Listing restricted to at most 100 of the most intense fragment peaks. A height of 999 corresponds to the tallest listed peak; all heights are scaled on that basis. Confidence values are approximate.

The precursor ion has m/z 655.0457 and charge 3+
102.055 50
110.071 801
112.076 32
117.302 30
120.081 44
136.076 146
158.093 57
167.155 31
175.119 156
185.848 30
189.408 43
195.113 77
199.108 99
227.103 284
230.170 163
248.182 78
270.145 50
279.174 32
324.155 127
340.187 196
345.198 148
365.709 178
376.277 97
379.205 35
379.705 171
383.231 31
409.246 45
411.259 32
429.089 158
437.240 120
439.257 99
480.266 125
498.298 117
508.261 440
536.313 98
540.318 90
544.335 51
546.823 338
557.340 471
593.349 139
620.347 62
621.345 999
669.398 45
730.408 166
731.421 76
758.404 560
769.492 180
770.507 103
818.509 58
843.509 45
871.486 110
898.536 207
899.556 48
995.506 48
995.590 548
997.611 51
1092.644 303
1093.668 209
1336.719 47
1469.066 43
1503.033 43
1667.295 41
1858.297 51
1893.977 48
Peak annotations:
175.119 → y1
557.340 → y5
279.174 → y5++
769.492 → y7
898.536 → y8
995.590 → y9
498.298 → y9++
1092.644 → y10
546.823 → y10++
345.198 → b1
508.261 → b2
621.345 → b3
758.404 → b4
379.705 → b4++
871.486 → b5
158.093 → y1-NH3
540.318 → y5-NH3
480.266 → a2
593.349 → a3
730.408 → a4
195.113 → PP internal
199.108 → PE-CO internal
227.103 → PE internal
270.145 → PAT internal
324.155 → PPE internal
340.187 → PEI internal
383.231 → PATL internal
437.240 → LPPE internal
439.257 → PEIV internal
102.055 → Imm-E
110.071 → Imm-H
136.076 → Imm-Y
230.170 → cleaved tag
Likeliest peptide: [+229.1629]-DYLHLPPEIVPATLR (prob. 0.99)
Elemental formula: C89[13C]4H148N21[15N]O24 | Calculated monoisotopic mass: 1962.1141 Da | Explained intensity: 79% | Bonds covered: 10 of 14 | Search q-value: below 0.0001 | Precursor neutral mass: 1962.115 Da | Residues the ladder does not order: I9-V10, P11-L14

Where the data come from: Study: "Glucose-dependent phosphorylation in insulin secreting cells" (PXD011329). organism=Rattus norvegicus. Protease for the digest: trypsin. The instrument was LTQ Orbitrap Elite.